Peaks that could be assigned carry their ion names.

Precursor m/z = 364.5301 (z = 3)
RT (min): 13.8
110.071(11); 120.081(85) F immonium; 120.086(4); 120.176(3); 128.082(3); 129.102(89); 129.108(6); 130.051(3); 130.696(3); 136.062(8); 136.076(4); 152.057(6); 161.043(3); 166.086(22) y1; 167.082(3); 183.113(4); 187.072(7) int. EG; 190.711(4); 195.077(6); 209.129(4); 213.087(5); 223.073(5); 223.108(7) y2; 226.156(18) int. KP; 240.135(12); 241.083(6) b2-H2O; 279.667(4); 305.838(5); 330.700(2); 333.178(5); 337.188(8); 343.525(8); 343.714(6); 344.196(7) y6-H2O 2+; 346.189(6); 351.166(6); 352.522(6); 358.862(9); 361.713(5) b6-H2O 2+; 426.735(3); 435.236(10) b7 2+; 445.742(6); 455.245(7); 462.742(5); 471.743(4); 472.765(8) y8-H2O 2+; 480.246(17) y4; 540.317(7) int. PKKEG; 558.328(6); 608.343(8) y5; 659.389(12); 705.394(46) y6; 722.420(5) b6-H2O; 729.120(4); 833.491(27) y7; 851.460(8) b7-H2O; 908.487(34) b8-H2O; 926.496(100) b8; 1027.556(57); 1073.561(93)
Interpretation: EEKPKKEGF
Certainty: 99%
Elemental formula: C49H78N12O16 | Monoisotopic mass: 1090.5659 Da | Precursor mass error: +2.4 ppm | Bonds covered: 6 of 8 | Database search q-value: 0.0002 | Protein match: Protein PRRC2C (PRRC2C, Q9Y520) | Position in protein: 964-972 | Species: Homo sapiens | Order not shown by the fragments: K6-E7

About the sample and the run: Sample organism: Homo sapiens. Sample details: material: primary tumor tissue (colon); clinical group: colorectal signet ring cell carcinoma; extract: HLA class I peptides (W6/32 immunoprecipitation). Undigested sample; no protease applied. MS used: Orbitrap Ascend.